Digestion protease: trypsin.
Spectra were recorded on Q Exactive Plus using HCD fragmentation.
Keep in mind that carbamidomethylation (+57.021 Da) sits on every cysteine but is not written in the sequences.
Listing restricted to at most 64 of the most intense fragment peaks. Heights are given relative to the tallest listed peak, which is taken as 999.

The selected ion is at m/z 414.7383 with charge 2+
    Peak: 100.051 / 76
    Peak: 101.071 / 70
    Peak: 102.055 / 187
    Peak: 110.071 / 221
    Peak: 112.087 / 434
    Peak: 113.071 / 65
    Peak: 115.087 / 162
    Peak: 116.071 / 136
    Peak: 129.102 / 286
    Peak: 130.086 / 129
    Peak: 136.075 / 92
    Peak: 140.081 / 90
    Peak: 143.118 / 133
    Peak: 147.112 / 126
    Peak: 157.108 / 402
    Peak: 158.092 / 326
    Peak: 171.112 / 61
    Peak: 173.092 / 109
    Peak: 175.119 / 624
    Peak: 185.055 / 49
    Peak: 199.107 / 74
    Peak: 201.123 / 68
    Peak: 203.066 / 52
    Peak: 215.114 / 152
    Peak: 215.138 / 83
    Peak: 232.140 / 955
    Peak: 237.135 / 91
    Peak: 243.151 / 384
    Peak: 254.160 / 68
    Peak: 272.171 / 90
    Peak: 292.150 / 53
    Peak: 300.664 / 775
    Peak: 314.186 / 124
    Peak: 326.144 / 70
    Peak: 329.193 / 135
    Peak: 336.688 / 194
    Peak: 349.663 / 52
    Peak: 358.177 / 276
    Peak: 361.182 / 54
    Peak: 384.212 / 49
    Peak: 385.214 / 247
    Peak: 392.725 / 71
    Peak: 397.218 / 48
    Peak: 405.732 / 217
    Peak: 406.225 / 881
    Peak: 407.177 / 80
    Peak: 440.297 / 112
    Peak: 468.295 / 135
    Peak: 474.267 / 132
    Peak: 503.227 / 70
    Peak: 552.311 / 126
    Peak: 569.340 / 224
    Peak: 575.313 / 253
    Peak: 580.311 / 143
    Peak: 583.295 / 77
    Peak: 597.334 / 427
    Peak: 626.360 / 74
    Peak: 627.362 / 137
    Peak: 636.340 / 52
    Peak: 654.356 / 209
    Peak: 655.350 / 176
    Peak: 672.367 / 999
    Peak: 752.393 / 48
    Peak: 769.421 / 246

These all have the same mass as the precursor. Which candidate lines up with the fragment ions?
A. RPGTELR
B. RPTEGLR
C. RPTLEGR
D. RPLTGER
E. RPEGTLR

C, i.e. RPTLEGR. b and y ions matched to peaks: 6 for A, 7 for B, 11 for C, 8 for D and 6 for E.

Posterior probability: 0.99
Matched peaks: 672.367 is y6, 232.140 is y2, 406.225 is p-NH3++, 175.119 is y1, 112.087 is imm R-NH3, 597.334 is b5, 157.108 is y1-H2O, 158.092 is y1-NH3, 575.313 is y5, 569.340 is a5, 405.732 is p-H2O++, 654.356 is b6, 336.688 is y6++, 102.055 is imm E, 215.114 is y2-NH3, 580.311 is b5-NH3, 468.295 is b4, 474.267 is y4, 440.297 is a4, 237.135 is b2-NH3, 215.138 is int TL, 626.360 is a6, 199.107 is int PT, 254.160 is b2, 171.112 is int PT-CO, 361.182 is y3, 636.340 is b6-H2O